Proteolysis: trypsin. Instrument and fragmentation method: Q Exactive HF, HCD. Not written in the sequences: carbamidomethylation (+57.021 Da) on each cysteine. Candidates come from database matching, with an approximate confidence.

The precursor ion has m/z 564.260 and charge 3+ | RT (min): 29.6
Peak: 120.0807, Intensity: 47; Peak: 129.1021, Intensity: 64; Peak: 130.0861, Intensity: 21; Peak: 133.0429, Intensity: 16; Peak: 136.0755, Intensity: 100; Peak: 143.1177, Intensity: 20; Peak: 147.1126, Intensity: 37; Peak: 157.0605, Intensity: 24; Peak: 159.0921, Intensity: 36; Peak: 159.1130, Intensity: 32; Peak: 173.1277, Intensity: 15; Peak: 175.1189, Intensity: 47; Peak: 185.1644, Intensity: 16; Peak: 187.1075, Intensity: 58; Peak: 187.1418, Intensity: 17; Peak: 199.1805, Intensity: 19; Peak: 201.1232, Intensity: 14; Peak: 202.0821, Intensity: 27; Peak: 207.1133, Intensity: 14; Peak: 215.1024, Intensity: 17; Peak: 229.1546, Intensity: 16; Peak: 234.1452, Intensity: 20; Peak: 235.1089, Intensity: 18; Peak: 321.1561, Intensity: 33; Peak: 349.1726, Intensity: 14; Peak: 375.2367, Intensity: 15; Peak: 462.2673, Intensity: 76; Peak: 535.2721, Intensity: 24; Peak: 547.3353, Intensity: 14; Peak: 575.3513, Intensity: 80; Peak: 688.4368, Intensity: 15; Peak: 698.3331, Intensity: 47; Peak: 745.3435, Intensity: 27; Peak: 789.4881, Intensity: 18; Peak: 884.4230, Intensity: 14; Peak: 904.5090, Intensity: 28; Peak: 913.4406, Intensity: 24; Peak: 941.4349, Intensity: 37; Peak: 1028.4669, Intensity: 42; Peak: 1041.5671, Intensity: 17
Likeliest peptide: SNCCQHDTILSLSR
Confidence: 0.99
Mods: only the fixed ones | Explained intensity: 30% | Bonds covered: 9 of 13 | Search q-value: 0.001 | Organism: Sus scrofa | Order not shown by the fragments: S1-N2, C3-Q5, L12-S13
Peak identities:
Peak: 120.0807, Intensity: 47 ?; Peak: 129.1021, Intensity: 64 ?; Peak: 130.0861, Intensity: 21 ?; Peak: 133.0429, Intensity: 16 imm(C(cam)); Peak: 136.0755, Intensity: 100 ?; Peak: 143.1177, Intensity: 20 ?; Peak: 147.1126, Intensity: 37 ?; Peak: 157.0605, Intensity: 24 ?; Peak: 159.0921, Intensity: 36 ?; Peak: 159.1130, Intensity: 32 ?; Peak: 173.1277, Intensity: 15 ?; Peak: 175.1189, Intensity: 47 y1; Peak: 185.1644, Intensity: 16 ?; Peak: 187.1075, Intensity: 58 ?; Peak: 187.1418, Intensity: 17 ?; Peak: 199.1805, Intensity: 19 ?; Peak: 201.1232, Intensity: 14 ?; Peak: 202.0821, Intensity: 27 b2; Peak: 207.1133, Intensity: 14 ?; Peak: 215.1024, Intensity: 17 ?; Peak: 229.1546, Intensity: 16 ?; Peak: 234.1452, Intensity: 20 ?; Peak: 235.1089, Intensity: 18 ?; Peak: 321.1561, Intensity: 33 ?; Peak: 349.1726, Intensity: 14 ?; Peak: 375.2367, Intensity: 15 y3; Peak: 462.2673, Intensity: 76 y4; Peak: 535.2721, Intensity: 24 ?; Peak: 547.3353, Intensity: 14 ?; Peak: 575.3513, Intensity: 80 y5; Peak: 688.4368, Intensity: 15 y6; Peak: 698.3331, Intensity: 47 ?; Peak: 745.3435, Intensity: 27 y12(2+); Peak: 789.4881, Intensity: 18 y7; Peak: 884.4230, Intensity: 14 ?; Peak: 904.5090, Intensity: 28 y8; Peak: 913.4406, Intensity: 24 ?; Peak: 941.4349, Intensity: 37 ?; Peak: 1028.4669, Intensity: 42 ?; Peak: 1041.5671, Intensity: 17 y9